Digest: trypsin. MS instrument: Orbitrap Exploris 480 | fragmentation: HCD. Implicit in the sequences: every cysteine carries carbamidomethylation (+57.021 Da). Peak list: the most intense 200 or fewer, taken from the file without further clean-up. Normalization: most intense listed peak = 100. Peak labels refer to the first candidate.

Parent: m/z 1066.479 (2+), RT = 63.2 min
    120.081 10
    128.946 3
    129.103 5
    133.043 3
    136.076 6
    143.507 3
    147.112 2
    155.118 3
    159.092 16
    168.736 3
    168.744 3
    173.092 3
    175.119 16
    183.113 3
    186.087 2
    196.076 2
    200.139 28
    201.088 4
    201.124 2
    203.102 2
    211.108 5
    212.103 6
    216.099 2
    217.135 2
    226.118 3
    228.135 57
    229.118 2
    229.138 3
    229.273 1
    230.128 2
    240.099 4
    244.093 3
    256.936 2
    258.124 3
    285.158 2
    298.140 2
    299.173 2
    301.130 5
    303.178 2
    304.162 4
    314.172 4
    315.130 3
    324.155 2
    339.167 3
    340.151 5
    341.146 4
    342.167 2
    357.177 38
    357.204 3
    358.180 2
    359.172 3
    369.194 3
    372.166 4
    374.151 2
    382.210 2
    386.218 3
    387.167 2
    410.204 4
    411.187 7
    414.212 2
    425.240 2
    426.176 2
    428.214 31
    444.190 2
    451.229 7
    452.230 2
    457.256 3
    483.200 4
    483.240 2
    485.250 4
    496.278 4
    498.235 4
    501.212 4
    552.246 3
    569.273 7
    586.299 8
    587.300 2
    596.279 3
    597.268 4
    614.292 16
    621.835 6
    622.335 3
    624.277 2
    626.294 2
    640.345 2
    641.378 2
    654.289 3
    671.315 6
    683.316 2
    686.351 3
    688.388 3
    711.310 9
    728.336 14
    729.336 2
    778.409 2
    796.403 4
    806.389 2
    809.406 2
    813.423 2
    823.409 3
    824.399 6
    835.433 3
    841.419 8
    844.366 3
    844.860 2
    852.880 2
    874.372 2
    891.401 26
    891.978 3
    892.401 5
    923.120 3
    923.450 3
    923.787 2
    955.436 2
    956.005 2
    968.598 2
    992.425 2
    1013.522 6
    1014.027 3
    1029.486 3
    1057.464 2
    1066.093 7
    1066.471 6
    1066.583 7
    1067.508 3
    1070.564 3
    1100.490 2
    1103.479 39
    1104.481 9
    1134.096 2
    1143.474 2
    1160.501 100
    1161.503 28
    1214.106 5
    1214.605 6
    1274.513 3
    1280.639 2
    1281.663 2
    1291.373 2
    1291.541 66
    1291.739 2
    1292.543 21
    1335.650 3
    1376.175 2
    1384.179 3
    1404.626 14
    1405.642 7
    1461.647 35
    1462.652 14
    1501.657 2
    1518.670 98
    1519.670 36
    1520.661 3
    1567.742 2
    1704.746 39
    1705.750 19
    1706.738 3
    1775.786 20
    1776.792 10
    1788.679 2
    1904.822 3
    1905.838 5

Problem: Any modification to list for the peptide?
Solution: No, none to report.

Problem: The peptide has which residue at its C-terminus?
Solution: R (arginine).

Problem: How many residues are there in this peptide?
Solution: The peptide has 18 residues.

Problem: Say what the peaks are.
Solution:
y1 175.119
y2 304.162
y3 451.229
y6 891.401
y8 1103.479
y9 1160.501
y10 1291.541
y12 1461.647
y14 1704.746
y14++ 852.880
y15 1775.786
y16 1904.822
b2 228.135
b3 357.177
b4 428.214
b5 614.292
b6 671.315
b7 728.336
b8 841.419
b10 1029.486
b13 1404.626
b14 1518.670
y6-NH3 874.372
y9-NH3 1143.474
y10-NH3 1274.513
y14-NH3++ 844.366
b2-NH3 211.108
b3-H2O 339.167
b3-NH3 340.151
b4-H2O 410.204
b4-NH3 411.187
b5-H2O 596.279
b5-NH3 597.268
b6-NH3 654.289
b7-NH3 711.310
b8-H2O 823.409
b8-NH3 824.399
b9-NH3 955.436
a2 200.139
a5 586.299
a8 813.423
EA-CO internal 173.092
EA internal 201.088
AW-CO internal 230.128
AW internal 258.124
WGG internal 301.130
LEA internal 314.172
GGLM internal 359.172
AWGG internal 372.166
EAW internal 387.167
WGGL internal 414.212
EAWG internal 444.190
immonium F 120.081
immonium Y 136.076
immonium W 159.092
b2 isotope 229.138
b3 isotope 358.180
y3 isotope 452.230
a5 isotope 587.300
b7 isotope 729.336
y6 isotope 892.401
y8 isotope 1104.481
y9 isotope 1161.503
y10 isotope 1292.543
y12 isotope 1462.652
b14 isotope 1519.670
b14 2nd isotope 1520.661
y14 isotope 1705.750
y15 isotope 1776.792
y16 isotope 1905.838

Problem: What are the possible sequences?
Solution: NLEAWGGLMGPDYNYFER
Certainty: secure

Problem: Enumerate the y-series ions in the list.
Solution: y1, y2, y3, y6, y8, y9, y10, y12, y14, y15 and y16.

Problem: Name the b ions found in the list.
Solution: b2, b3, b4, b5, b6, b7, b8, b10, b13 and b14.

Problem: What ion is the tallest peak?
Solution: The peak at m/z 1160.501 belongs to y9, i.e. the last 9 residues (GPDYNYFER), charge 1+.

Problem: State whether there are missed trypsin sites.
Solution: None were missed.